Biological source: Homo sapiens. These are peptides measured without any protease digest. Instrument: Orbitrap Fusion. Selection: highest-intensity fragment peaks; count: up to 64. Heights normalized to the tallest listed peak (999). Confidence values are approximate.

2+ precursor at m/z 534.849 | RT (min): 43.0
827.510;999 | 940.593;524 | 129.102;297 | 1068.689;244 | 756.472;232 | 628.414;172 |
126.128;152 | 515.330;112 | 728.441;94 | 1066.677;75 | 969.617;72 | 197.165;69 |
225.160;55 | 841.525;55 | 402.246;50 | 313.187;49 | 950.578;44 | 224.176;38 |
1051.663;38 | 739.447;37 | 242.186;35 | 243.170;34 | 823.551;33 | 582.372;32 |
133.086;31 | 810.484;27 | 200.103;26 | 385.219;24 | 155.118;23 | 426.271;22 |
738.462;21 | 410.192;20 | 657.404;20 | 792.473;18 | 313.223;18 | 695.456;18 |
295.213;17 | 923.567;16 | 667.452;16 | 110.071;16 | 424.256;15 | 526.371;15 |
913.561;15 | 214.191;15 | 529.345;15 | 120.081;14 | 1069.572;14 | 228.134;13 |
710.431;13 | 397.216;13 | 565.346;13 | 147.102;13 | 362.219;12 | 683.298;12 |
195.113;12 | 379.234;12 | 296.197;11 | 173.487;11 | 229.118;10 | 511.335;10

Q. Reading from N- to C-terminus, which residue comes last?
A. Valine [V].

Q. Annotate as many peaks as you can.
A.
  402.25 y3 +RQV
  515.33 y4 +I
  628.41 y5 +I
  756.47 y6 +Q
  827.51 y7 +A
  940.59 y8 +L
  242.19 b2 +KL
  313.22 b3 +A
  667.45 b6 +QII
  823.55 b7 +R
  228.13 y2-H2O
  229.12 y2-NH3
  385.22 y3-NH3
  739.45 y6-NH3
  810.48 y7-NH3
  923.57 y8-NH3
  224.18 b2-H2O
  225.16 b2-NH3
  295.21 b3-H2O
  296.20 b3-NH3
  424.26 b4-NH3
  214.19 a2
  1068.69 parent
  200.10 AQ internal
  313.19 LAQ internal
  426.27 LAQI internal
  511.34 QIIR internal

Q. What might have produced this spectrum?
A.
1. KLAQIIRQV	near certain

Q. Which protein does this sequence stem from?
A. Forkhead box protein H1 (FOXH1, O75593), residues 55 to 63.

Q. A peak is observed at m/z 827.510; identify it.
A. m/z 827.510: y7, the last 7 residues (AQIIRQV), charge 1+.